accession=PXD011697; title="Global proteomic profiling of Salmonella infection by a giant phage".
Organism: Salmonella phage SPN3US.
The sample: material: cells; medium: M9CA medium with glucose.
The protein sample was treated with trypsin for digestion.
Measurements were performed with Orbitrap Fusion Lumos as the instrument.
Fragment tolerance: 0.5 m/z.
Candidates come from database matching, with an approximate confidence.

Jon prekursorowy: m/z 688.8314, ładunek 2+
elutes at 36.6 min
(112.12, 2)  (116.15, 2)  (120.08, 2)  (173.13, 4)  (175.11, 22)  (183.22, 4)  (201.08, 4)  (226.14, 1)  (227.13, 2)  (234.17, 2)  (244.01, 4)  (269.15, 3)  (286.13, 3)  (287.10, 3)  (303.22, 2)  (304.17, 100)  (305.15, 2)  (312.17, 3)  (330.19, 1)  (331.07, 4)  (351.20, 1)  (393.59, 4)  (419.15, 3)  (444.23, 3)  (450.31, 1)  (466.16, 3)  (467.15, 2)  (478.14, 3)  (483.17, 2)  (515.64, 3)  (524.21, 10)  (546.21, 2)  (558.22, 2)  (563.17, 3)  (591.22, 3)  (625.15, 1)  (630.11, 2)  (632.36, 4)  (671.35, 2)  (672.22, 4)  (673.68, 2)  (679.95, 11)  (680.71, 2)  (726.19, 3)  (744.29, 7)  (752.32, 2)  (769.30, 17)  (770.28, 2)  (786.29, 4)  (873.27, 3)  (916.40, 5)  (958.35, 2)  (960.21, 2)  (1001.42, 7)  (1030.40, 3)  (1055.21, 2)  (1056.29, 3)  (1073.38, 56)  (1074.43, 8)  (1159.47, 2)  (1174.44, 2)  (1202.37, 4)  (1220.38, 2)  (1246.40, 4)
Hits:
* ISENFPNRDER (confidence 0.99)
Calculated mass: 1375.6480 Da | Source protein: Uncharacterized protein (SPN3US_0043, G5DED6) | Observed mass: 1375.648 Da | Order not shown by the fragments: P6-R8
Identified fragments:
(112.12, 2) [?]  (116.15, 2) [?]  (120.08, 2) [imm. F]  (173.13, 4) [a2]  (175.11, 22) [y1]  (183.22, 4) [b2-18]  (201.08, 4) [b2]  (226.14, 1) [?]  (227.13, 2) [?]  (234.17, 2) [?]  (244.01, 4) [?]  (269.15, 3) [?]  (286.13, 3) [y2-18]  (287.10, 3) [?]  (303.22, 2) [?]  (304.17, 100) [y2]  (305.15, 2) [?]  (312.17, 3) [b3-18]  (330.19, 1) [?]  (331.07, 4) [?]  (351.20, 1) [?]  (393.59, 4) [?]  (419.15, 3) [y3]  (444.23, 3) [b4]  (450.31, 1) [?]  (466.16, 3) [?]  (467.15, 2) [?]  (478.14, 3) [?]  (483.17, 2) [?]  (515.64, 3) [?]  (524.21, 10) [y8(2+)]  (546.21, 2) [?]  (558.22, 2) [y4-17]  (563.17, 3) [?]  (591.22, 3) [b5]  (625.15, 1) [?]  (630.11, 2) [?]  (632.36, 4) [y10(2+)]  (671.35, 2) [?]  (672.22, 4) [y5-17]  (673.68, 2) [?]  (679.95, 11) [prec-18(2+)]  (680.71, 2) [?]  (726.19, 3) [?]  (744.29, 7) [?]  (752.32, 2) [?]  (769.30, 17) [y6-17]  (770.28, 2) [y6-17+i]  (786.29, 4) [y6]  (873.27, 3) [?]  (916.40, 5) [y7-17]  (958.35, 2) [?]  (960.21, 2) [?]  (1001.42, 7) [?]  (1030.40, 3) [y8-17]  (1055.21, 2) [?]  (1056.29, 3) [?]  (1073.38, 56) [b9]  (1074.43, 8) [b9+i]  (1159.47, 2) [y9-17]  (1174.44, 2) [?]  (1202.37, 4) [b10]  (1220.38, 2) [?]  (1246.40, 4) [?]